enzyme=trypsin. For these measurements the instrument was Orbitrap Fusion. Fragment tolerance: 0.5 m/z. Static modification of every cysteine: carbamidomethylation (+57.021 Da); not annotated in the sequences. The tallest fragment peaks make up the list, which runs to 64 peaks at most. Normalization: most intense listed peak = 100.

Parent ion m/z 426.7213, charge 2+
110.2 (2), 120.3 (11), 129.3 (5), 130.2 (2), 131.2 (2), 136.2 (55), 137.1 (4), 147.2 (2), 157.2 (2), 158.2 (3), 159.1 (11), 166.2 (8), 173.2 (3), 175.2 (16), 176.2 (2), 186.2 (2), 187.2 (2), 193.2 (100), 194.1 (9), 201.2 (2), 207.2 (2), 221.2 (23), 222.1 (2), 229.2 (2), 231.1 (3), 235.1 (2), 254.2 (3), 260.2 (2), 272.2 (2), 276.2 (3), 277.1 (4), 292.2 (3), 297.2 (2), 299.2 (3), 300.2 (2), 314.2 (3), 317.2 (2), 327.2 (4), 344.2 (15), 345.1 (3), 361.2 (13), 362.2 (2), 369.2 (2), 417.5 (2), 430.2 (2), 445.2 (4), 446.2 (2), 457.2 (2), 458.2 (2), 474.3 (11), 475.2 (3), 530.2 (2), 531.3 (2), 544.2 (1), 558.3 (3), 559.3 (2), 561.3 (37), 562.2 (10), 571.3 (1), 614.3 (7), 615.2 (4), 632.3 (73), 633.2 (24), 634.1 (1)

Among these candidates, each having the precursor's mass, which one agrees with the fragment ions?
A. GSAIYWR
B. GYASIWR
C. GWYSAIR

(B)
Match counts for b and y ions: 2 for A, 7 for B and 2 for C.

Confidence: 99%
Marked peaks:
y1	175.2
y2	361.2
y3	474.3
y4	561.3
y5	632.3
b2	221.2
b3	292.2
y1-NH3	158.2
y2-NH3	344.2
y5-H2O	614.3
a2	193.2
Imm-Y	136.2
Imm-W	159.1
y2 isotope	362.2
y3 isotope	475.2
y4 isotope	562.2
y5 isotope	633.2